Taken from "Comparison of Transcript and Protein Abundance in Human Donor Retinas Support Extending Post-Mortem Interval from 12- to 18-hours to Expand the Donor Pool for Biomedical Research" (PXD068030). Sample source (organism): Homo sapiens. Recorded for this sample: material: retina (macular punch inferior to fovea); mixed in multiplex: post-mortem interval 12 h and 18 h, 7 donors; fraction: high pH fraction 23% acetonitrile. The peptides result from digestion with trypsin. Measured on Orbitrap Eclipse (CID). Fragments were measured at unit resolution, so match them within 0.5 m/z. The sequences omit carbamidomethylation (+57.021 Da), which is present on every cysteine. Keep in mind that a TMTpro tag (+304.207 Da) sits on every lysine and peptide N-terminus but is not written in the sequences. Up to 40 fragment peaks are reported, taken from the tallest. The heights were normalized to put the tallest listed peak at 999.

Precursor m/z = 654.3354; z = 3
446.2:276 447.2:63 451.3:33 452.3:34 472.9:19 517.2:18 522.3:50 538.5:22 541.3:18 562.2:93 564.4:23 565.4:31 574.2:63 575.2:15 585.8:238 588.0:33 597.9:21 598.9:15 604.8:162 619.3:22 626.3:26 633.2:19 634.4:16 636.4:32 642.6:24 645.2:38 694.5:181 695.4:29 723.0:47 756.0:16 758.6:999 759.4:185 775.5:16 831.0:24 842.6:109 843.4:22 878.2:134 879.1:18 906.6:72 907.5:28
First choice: SGSHTVAVMNVGAPAAGM [almost certain]
PTMs: only the fixed ones
Elemental formula: C76[13C]7H138N22[15N]2O26S2
Precursor error: +0.6 ppm
Explained intensity: 62%
Bond coverage: 8 of 17
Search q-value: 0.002
Organism: Homo sapiens
Cleavage: one end was not made by the enzyme
Order not shown by the fragments: S1-V8, N10-V11, P14-A15
Annotated peaks: b13(2+) at 758.6, y5 at 446.2, b11(2+) at 694.5, b16(2+) at 878.2, b15(2+) at 842.6, b17(2+) at 906.6, y7 at 574.2, y5 13C at 447.2, b8(2+) at 522.3, b12(2+) at 723.0, b9(2+) at 588.0, y7 13C at 575.2